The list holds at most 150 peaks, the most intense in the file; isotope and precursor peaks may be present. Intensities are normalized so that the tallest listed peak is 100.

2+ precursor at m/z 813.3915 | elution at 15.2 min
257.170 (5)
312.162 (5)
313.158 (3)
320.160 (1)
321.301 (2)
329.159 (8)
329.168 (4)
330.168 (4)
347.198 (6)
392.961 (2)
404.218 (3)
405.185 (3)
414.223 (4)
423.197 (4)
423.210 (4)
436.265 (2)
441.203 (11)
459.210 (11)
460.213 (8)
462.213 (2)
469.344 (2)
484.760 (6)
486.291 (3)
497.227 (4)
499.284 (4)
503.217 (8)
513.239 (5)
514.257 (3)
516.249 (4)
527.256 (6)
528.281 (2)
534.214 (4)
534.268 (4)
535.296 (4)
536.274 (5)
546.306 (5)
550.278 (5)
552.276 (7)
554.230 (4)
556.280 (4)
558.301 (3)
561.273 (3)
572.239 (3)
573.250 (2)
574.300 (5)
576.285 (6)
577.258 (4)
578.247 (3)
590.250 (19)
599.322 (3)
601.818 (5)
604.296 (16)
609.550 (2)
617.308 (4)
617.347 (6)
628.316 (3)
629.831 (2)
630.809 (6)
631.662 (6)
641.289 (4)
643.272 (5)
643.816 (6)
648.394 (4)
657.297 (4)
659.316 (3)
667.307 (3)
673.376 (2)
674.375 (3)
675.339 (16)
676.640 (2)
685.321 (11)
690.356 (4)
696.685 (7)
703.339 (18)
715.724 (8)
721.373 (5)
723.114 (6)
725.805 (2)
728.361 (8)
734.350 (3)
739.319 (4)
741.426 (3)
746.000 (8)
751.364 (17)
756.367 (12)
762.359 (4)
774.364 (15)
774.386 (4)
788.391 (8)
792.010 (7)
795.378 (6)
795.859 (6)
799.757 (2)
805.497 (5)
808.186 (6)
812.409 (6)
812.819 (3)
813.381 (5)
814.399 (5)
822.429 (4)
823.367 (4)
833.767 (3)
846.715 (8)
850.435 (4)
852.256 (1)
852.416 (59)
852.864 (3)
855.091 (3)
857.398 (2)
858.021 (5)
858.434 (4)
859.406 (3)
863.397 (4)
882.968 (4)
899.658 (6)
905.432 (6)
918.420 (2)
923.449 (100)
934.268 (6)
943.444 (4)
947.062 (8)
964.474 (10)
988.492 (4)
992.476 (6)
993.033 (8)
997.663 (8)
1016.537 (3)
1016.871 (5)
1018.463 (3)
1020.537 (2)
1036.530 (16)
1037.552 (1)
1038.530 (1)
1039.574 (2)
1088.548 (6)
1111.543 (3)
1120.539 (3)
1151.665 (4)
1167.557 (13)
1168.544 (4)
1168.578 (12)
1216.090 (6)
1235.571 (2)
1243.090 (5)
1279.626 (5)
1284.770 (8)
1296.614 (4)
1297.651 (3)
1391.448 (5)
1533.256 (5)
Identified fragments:
y3+	347.198
y4+	404.218
y6+	604.296
y7+	751.364
y8+	852.416
y9+	923.449
y10+	1036.530
y11+	1167.557
y12+	1296.614
b3+	330.168
b4+	459.210
b5+	590.250
b6+	703.339
b7+	774.364
y7-NH3+	734.350
y9-H2O+	905.432
b3-H2O+	312.162
b4-H2O+	441.203
b5-H2O+	572.239
b6-H2O+	685.321
b7-H2O+	756.367
b8-H2O+	857.398
a6+	675.339
ATF internal	320.160
Leading candidate: ESLEMLATFAEGAEK
Posterior probability: 0.99
Modifications: none; Monoisotopic mass: 1624.7654 Da; Matched intensity: 40%; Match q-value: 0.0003; Residues the ladder does not order: E1-L3, A10-E11, A13-K15

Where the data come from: Proteolysis was carried out with trypsin.